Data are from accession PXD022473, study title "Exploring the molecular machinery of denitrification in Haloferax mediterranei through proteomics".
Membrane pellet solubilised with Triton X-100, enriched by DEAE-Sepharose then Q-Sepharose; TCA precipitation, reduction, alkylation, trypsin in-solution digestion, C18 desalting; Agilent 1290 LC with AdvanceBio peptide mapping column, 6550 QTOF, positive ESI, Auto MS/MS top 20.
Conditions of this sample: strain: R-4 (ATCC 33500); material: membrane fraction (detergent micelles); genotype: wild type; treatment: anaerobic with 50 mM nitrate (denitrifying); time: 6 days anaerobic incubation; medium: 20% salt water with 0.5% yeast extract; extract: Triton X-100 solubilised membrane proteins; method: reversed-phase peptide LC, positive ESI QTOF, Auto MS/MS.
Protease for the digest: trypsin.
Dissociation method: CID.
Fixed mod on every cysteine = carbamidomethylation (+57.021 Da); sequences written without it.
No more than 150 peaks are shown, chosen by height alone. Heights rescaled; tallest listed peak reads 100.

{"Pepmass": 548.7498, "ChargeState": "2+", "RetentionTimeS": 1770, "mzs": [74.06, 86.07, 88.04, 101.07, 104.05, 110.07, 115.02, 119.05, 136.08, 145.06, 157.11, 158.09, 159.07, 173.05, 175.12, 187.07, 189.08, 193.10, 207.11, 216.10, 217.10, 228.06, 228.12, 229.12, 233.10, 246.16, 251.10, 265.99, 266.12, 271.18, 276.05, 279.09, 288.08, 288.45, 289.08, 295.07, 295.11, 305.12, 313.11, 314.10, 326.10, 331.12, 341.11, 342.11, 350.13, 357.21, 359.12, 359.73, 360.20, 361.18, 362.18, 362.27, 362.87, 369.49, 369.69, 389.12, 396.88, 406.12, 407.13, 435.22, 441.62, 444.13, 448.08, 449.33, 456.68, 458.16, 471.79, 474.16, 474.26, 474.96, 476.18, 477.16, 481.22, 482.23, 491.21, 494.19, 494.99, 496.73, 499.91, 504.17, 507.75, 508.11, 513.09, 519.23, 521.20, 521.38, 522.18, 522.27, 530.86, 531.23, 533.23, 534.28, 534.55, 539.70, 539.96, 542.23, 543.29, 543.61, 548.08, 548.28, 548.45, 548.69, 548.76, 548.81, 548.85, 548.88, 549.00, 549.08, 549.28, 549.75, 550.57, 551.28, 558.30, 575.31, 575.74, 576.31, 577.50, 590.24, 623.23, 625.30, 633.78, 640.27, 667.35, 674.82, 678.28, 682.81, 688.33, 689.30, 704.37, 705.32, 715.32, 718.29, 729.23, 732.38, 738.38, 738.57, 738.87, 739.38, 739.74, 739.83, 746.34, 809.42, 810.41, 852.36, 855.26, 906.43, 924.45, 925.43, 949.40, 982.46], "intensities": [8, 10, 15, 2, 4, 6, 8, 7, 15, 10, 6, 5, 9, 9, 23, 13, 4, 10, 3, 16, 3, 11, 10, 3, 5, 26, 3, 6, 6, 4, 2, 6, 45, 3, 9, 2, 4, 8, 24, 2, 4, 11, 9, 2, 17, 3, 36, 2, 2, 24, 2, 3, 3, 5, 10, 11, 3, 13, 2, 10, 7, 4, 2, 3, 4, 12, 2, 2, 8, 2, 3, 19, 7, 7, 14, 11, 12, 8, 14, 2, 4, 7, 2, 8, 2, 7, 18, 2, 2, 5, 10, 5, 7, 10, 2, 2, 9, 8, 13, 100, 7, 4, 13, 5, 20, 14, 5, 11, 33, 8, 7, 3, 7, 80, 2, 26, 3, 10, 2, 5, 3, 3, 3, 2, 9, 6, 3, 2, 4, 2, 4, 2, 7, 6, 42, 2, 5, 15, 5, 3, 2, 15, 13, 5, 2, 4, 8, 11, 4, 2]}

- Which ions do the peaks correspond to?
  imm T = 74.06 | a1 = 88.04 | imm Y = 136.08 | a2 = 145.06 | y1-H2O = 157.11 | y1-NH3 = 158.09 | b2 = 173.05 | y1 = 175.12 | DA internal = 187.07 | y2 = 246.16 | b3 = 288.08 | b3 M+1 = 289.08 | b4-H2O = 341.11 | b4-H2O M+1 = 342.11 | b4 = 359.12 | y3 = 361.18 | y3 M+1 = 362.18 | y6^2 = 369.69 | y4 = 474.26 | a5 = 494.19 | b5-H2O = 504.17 | b5 = 522.18 | y5 = 575.31 | b6 = 623.23 | b7-H2O = 718.29 | y6 = 738.38 | y6 M+1 = 739.38 | y7 = 809.42 | y8-H2O = 906.43 | y8 = 924.45

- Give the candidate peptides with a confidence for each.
  DGDAYTIDAR 99%

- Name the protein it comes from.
  Large ribosomal subunit protein uL15 (rplO, I3R7N7), residues 86 to 95.

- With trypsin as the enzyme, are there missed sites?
  None present.